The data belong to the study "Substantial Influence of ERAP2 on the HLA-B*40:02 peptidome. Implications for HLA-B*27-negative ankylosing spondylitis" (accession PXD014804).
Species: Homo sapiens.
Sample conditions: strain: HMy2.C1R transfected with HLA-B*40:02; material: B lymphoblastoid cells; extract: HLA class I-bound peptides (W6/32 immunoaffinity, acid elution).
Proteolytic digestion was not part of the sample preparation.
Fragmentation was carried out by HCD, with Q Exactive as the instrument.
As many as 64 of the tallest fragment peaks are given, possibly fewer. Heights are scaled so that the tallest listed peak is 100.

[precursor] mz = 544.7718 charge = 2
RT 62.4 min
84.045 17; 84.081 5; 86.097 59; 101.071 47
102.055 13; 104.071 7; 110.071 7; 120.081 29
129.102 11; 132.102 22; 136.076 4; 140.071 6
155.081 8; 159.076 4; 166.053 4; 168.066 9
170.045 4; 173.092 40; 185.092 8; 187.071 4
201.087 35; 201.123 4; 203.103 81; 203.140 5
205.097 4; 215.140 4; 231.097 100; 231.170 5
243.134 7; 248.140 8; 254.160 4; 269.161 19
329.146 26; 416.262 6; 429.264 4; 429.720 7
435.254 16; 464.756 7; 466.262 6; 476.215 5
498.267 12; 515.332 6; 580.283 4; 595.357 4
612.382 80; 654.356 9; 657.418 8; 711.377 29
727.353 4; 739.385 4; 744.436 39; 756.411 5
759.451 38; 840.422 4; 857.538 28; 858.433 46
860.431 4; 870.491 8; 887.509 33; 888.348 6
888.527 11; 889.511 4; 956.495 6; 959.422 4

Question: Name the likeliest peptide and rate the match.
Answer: TEFGGVTQHL
Probability: 0.99
Competing matches: none

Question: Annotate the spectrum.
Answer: 231.097: b2, 203.103: a2, 86.097: Imm-L/I, 101.071: Imm-Q, 711.377: y7, 120.081: Imm-F, 132.102: y1, 269.161: y2, 84.045: Imm-E-H2O, 102.055: Imm-E, 498.267: y4, 654.356: y6, 110.071: Imm-H, 201.123: int VT, 205.097: int FG
Probable second peptide in the scan: AEQFPRQVL/2 at m/z 544.30, with 201.087: b2, 231.170: y2, 329.146: b3, 476.215: b4, 515.332: y4, 612.382: y5, 759.451: y6, 887.509: y7, 956.495: b8